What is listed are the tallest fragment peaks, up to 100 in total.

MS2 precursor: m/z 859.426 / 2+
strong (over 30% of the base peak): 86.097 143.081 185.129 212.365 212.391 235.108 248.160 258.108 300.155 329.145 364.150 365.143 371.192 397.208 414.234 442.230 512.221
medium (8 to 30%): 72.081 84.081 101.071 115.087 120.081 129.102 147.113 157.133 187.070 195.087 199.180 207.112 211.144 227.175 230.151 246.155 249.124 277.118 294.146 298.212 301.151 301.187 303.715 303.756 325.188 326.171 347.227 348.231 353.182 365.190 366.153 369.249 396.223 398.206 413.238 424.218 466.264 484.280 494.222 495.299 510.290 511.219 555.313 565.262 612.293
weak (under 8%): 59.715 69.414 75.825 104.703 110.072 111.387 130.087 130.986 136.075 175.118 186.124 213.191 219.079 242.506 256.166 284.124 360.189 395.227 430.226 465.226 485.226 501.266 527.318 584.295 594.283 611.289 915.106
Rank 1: AADALLLNDQQAEAM[+15.9949]K, almost certain, 99%
Modified residues: oxidation on M15
Formula: C71H120N20O27S
Monoisotopic mass: 1716.8353 Da
Share of listed intensity explained: 46%
Bonds covered: 9 of 15
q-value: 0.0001
From protein: UDP-N-acetylglucosamine--N-acetylmuramyl-(pentapeptide) pyrophosphoryl-undecaprenol N-acetylglucosamine transferase (murG, A0A3F3H6F6)
Position in protein: 326-341
Organism: Fructobacillus tropaeoli
Precursor neutral mass: 1716.837 Da
Annotation: 329.15 b4; 258.11 b3; 442.23 b5; 371.19 ADAL internal; 86.10 imm. L/I; 414.23 a5; 300.16 DAL internal; 143.08 b2; 147.11 y1; 555.31 b6; 277.12 y2-NH3; 301.15 a4; 298.21 ALL internal; 129.10 y1-H2O; 565.26 y5; 294.15 y2; 494.22 y4; 413.24 DALL internal; 230.15 y2-CH4SO; 424.22 b5-H2O; 301.19 y3-CH4SO; 84.08 imm. K-NH3; 101.07 imm. Q; 115.09 a2; 130.09 y1-NH3; 527.32 a6; 501.27 y5-CH4SO

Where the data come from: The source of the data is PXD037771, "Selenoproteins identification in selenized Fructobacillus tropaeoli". In terms of species, the sample is from Fructobacillus tropaeoli. Sample details: strain: CRL 2034; material: cell-free extract; medium: MRSf; time: 24 h growth; extract: size-exclusion chromatography selenium peak fraction, trypsin digest. Digestion of the proteins employed trypsin. Spectra from Q Exactive HF, fragmentation method HCD.